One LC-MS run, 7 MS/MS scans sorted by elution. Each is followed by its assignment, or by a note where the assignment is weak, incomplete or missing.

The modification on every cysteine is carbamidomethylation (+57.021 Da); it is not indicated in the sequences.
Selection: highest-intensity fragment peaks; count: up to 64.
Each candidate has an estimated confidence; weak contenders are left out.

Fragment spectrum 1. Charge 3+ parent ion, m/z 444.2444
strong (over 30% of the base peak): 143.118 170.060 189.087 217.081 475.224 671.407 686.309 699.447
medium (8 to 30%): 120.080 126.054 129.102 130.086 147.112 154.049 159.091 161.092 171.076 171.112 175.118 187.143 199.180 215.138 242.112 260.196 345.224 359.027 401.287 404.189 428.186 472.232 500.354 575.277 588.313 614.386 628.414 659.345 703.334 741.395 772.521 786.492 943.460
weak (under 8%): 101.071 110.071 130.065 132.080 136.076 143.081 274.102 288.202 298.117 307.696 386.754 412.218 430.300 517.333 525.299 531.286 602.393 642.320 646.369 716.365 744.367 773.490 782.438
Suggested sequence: GLTISDSTQHLR via the M+3 peak
How sure: 0.50
Runners-up: something unlisted (0.50)
Neutral mass: 1329.711 Da (M+3 peak)
Marked peaks: 143.118: a2; 175.118: y1; 171.112: b2; 943.460: y8; 472.232: y8²⁺; 741.395: y6; 288.202: y2; 101.071: immonium Q; 110.071: immonium H

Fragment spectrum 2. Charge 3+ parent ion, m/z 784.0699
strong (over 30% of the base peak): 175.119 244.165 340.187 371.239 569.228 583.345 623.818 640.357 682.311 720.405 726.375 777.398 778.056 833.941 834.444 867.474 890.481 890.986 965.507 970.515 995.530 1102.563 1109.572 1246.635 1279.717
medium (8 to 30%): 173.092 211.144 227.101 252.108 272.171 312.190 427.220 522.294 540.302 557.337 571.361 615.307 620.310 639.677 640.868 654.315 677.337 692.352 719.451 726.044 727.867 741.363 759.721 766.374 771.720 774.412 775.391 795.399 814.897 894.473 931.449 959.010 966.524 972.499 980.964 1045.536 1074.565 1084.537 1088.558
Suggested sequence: ATSGDHIIVAHHNQFYSVPVR via the M+2 peak
How sure: 0.99
Runners-up: none in contention
Neutral mass: 2349.188 Da (M+2 peak); Residues whose order the peaks leave open: S3-D5, S17-V18, P19-V20
Marked peaks: 1109.572: y9; 623.818: y10²⁺; 777.398: y13²⁺; 834.444: y14²⁺ isotope; 995.530: y8; 833.941: y14²⁺; 720.405: y6; 867.474: y7; 1102.563: b11; 890.986: y15²⁺ isotope; 965.507: b10; 175.119: y1; 682.311: b7; 890.481: y15²⁺; 371.239: y3; 569.228: b6; 1246.635: y10; 795.399: b8; 1088.558: y19²⁺; 959.010: y16²⁺; 894.473: b9; 677.337: b13²⁺; 557.337: y5; 1084.537: b11-H2O; 727.867: y12²⁺; 692.352: y11²⁺; 173.092: b2; 741.363: b14²⁺; 1074.565: a11; 620.310: b12²⁺; 980.964: b18-NH3²⁺; 759.721: y20³⁺; 931.449: b17-NH3²⁺; 615.307: y10-NH3²⁺; 654.315: a7; 252.108: HN internal; 814.897: b15²⁺

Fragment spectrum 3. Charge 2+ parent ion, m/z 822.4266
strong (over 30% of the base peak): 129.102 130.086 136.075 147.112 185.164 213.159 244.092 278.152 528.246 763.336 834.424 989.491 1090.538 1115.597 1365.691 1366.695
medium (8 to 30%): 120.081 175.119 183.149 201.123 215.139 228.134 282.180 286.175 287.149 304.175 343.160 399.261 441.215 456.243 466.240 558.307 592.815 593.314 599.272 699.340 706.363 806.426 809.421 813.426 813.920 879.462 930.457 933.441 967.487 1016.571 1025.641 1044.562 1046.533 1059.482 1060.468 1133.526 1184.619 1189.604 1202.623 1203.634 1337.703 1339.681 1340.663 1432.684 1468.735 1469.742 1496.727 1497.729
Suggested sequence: FRGPFTGAPIASYMK via the M+1 peak
How sure: 0.99
Runners-up: none in contention
Neutral mass: 1642.839 Da (M+1 peak); Residues whose order the peaks leave open: F1-R2, G3-T6, G7-A8
Marked peaks: 136.075: immonium Y; 129.102: y1-H2O; 147.112: y1; 278.152: y2; 834.424: b8; 130.086: y1-NH3; 1366.695: b13 isotope; 1365.691: b13; 1115.597: b11; 528.246: y4; 1203.634: b12 isotope; 1202.623: b12; 1497.729: b14 isotope; 466.240: b9²⁺; 809.421: y7; 441.215: y3; 1337.703: a13; 1184.619: b12-H2O; 1044.562: b10; 120.081: immonium F; 806.426: a8; 1496.727: b14; 287.149: b2-NH3; 706.363: b6; 593.314: b12-H2O²⁺ isotope; 282.180: API internal; 304.175: b2; 558.307: b11²⁺; 592.815: b12-H2O²⁺; 1016.571: a10; 1468.735: a14; 1469.742: a14 isotope

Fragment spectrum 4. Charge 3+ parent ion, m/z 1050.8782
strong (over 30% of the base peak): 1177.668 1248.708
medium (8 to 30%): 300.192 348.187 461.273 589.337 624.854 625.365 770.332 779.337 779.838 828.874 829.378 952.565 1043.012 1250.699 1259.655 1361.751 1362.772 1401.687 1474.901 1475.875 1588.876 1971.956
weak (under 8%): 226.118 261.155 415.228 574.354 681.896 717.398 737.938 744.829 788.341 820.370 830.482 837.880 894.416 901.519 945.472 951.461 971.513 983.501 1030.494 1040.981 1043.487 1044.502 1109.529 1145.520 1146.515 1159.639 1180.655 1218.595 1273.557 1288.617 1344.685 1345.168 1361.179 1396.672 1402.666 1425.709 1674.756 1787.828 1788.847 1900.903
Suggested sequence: SLVQGFTCHDQGASSVILAPQHQLLISGGK via the M+2 peak
How sure: 0.99
Runners-up: none in contention
Neutral mass: 3149.613 Da (M+2 peak); Residues whose order the peaks leave open: S1-L2, G5-H9, G12-S14, P20-Q21, H22-L24, G28-K30
Marked peaks: 1177.668: y11; 1248.708: y12; 589.337: y11²⁺; 348.187: y4; 829.378: b16-NH3²⁺; 779.838: b15-NH3²⁺; 1971.956: b19; 779.337: b15-H2O²⁺; 1474.901: y14; 952.565: y9; 828.874: b16-H2O²⁺; 624.854: y12²⁺; 461.273: y5; 300.192: b3; 1674.756: b16; 1788.847: b17 isotope; 983.501: y28³⁺; 1361.179: y26²⁺; 1900.903: b18; 737.938: y14²⁺; 261.155: y3; 717.398: PQHQLL internal; 744.829: b14²⁺; 1273.557: b11; 1146.515: b10 isotope; 894.416: b17²⁺; 1787.828: b17; 1344.685: b25²⁺; 1145.520: b10; 1159.639: y11-H2O; 1030.494: b9; 901.519: y18-NH3²⁺; 574.354: y6; 788.341: b15²⁺; 837.880: b16²⁺; 226.118: PQ internal

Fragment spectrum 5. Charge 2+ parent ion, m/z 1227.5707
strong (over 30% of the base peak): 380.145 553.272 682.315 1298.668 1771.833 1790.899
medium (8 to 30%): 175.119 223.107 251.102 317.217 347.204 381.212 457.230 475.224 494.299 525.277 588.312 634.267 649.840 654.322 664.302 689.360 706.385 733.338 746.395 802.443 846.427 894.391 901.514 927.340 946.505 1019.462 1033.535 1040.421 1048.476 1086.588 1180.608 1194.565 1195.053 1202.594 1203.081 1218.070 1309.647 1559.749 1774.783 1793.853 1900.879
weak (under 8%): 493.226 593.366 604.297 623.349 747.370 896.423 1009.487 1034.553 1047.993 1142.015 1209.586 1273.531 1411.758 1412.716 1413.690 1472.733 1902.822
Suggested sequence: GLTSGHEPDSYEFSSLGGWVATR via the M+1 peak
How sure: 0.99
Runners-up: none in contention
Neutral mass: 2453.127 Da (M+1 peak); Residues whose order the peaks leave open: G1-L2, T3-S4, P8-D9, S15-L16, G18-V20, A21-T22
Marked peaks: 1771.833: y16; 682.315: b7; 380.145: SYE internal; 553.272: b6; 251.102: SY internal; 1218.070: precursor-H2O²⁺; 689.360: y6; 1559.749: y14; 223.107: SY-CO internal; 1900.879: y17; 654.322: a7; 525.277: a6; 1180.608: y11; 746.395: y7; 175.119: y1; 664.302: b7-H2O; 1033.535: y10; 894.391: b9; 1309.647: y12; 347.204: y3; 1019.462: y18²⁺; 946.505: y9; 1472.733: y13; 1047.993: y19²⁺; 1273.531: b12; 1142.015: y21²⁺

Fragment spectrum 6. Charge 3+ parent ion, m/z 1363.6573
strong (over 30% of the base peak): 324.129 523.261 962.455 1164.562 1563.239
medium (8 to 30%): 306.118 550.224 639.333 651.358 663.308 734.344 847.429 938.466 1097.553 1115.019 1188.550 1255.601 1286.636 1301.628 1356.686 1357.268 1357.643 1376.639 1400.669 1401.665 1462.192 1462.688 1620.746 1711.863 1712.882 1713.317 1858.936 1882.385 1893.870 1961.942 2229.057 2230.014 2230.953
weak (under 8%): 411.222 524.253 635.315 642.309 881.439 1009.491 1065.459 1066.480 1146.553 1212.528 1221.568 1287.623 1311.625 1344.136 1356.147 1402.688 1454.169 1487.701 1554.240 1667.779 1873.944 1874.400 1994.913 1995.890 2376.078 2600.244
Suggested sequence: DAHPELAIDPLNNPTIFPHTPEYQPDPEGTEKPAAQH via the M+2 peak
How sure: 0.99
Runners-up: none in contention
Neutral mass: 4087.950 Da (M+2 peak); Residues whose order the peaks leave open: D1-H3, P4-E5, P10-N12, P14-I16, P21-E22, Y23-Q24, P25-D26, P27-E28, T30-E31, P33-H37
Marked peaks: 1164.562: y11; 962.455: b9; 324.129: b3; 1563.239: y28²⁺; 523.261: y5; 847.429: b8; 1462.688: b26²⁺ isotope; 1893.870: y17; 734.344: b7; 1376.639: y13; 1858.936: b17; 663.308: b6; 1115.019: y20²⁺; 1462.192: b26²⁺; 1882.385: y34²⁺; 1401.665: b13 isotope; 306.118: b3-H2O; 1400.669: b13; 639.333: PELAID internal; 1711.863: b16; 938.466: y9; 550.224: b5; 1188.550: y21²⁺; 1620.746: y29²⁺; 1097.553: b20²⁺; 1286.636: b12; 651.358: y6; 1344.136: y24²⁺; 2376.078: y21; 1356.147: b24²⁺; 1066.480: y19²⁺; 1994.913: y18; 411.222: PELA internal; 1554.240: y28-H2O²⁺; 1146.553: y11-H2O; 635.315: b12-NH3²⁺; 1667.779: y15; 642.309: PEGTEK internal; 881.439: y8

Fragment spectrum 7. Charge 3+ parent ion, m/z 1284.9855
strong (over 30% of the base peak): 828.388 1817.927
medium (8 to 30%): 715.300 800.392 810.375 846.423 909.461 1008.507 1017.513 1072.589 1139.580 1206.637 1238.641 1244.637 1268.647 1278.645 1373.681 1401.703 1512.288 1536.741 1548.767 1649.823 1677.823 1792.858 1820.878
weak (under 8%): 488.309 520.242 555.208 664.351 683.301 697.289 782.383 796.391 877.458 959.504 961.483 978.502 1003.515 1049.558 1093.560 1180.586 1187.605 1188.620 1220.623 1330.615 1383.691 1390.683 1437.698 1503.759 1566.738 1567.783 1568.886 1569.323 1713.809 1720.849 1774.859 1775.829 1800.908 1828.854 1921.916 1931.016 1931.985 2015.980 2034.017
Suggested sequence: EYGIDHLPTLVYFEDKIPALYEGDLLNEDEVLK via the M+2 peak
How sure: 0.99
Runners-up: none in contention
Neutral mass: 3851.935 Da (M+2 peak); Residues whose order the peaks leave open: E1-H6, P8-L10, N27-D29, E30-K33
Marked peaks: 1817.927: y16; 828.388: b7; 1017.513: b17²⁺; 1238.641: b11; 1536.741: y13; 1008.507: b17-H2O²⁺; 1244.637: y11; 1512.288: y26²⁺; 715.300: b6; 1401.703: b12; 1373.681: y12; 1278.645: precursor-NH3³⁺; 810.375: b7-H2O; 909.461: y16²⁺; 1072.589: y9; 800.392: a7; 846.423: y7; 1792.858: b15; 1677.823: b14; 1139.580: b10; 1649.823: y14; 1548.767: b13; 1931.016: y17; 1220.623: b11-H2O; 697.289: b6-H2O; 959.504: y8; 555.208: YFED internal; 1437.698: b25-H2O²⁺; 488.309: y4; 520.242: FEDK internal; 1503.759: y26-NH3²⁺; 1800.908: y16-NH3; 2034.017: b17; 1774.859: b15-H2O; 1383.691: b12-H2O; 1720.849: y15; 1187.605: y10

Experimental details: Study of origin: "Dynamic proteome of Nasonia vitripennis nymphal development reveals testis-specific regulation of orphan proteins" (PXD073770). Sample organism: Nasonia vitripennis. The proteins were cleaved with trypsin. MS used: Q Exactive HF.